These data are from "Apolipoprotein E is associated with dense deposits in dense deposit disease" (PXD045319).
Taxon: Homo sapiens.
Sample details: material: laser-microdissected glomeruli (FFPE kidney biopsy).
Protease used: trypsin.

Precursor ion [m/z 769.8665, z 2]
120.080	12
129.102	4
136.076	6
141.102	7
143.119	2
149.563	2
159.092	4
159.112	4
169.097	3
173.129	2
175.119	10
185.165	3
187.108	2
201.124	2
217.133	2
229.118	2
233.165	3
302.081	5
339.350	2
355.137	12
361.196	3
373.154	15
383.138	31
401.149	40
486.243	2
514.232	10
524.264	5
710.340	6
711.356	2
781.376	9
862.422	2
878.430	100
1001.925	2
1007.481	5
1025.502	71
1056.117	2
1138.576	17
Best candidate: C(pyrocam)ASVIFPAWYWR 0.70; something unlisted 0.30
Peak assignments:
| m/z | ion |
|---|---|
| 175.119 | y(1) |
| 361.196 | y(2) |
| 524.264 | y(3) |
| 710.340 | y(4) |
| 781.376 | y(5) |
| 878.430 | y(6) |
| 1025.502 | y(7) |
| 1138.576 | y(8) |
| 302.081 | b(3) |
| 401.149 | b(4) |
| 514.232 | b(5) |
| 383.138 | b(4)-H2O |
| 373.154 | a(4) |
| 141.102 | PA-CO internal |
| 159.112 | SV-CO internal |
| 169.097 | PA internal |
| 187.108 | SV internal |
| 120.080 | immonium F |
| 136.076 | immonium Y |
| 159.092 | immonium W |